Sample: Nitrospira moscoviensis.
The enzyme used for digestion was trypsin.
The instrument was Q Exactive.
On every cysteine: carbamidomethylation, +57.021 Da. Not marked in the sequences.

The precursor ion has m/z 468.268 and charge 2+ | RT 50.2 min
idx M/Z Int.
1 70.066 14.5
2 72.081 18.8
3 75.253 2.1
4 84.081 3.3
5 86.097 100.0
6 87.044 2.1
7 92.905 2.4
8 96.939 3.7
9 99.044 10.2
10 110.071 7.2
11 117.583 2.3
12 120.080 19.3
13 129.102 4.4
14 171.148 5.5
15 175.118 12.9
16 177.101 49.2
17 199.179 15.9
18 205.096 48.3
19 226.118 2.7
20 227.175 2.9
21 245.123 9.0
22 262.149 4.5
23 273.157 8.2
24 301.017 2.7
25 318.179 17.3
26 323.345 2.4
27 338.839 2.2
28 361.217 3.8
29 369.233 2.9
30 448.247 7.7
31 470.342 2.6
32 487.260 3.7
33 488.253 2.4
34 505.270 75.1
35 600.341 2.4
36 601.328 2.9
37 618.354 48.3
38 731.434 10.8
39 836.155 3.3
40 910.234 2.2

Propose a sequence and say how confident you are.
1. GFLLGSVSR, probability 0.99

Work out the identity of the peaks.
y1 at 175.118, y2 at 262.149, y3 at 361.217, y4 at 448.247, y5 at 505.270, y6 at 618.354, y7 at 731.434, b2 at 205.096, b3 at 318.179, y2-NH3 at 245.123, y5-H2O at 487.260, y6-H2O at 600.341, y6-NH3 at 601.328, a2 at 177.101, internal-LL-CO at 199.179, internal-LL at 227.175, Imm-V at 72.081, Imm-L/I at 86.097, Imm-F at 120.080

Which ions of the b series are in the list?
b2 and b3.

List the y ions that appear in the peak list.
y1, y2, y3, y4, y5, y6 and y7.

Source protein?
Putative Universal stress protein (NITMOv2_3861, A0A0K2GH07), residues 127 to 135.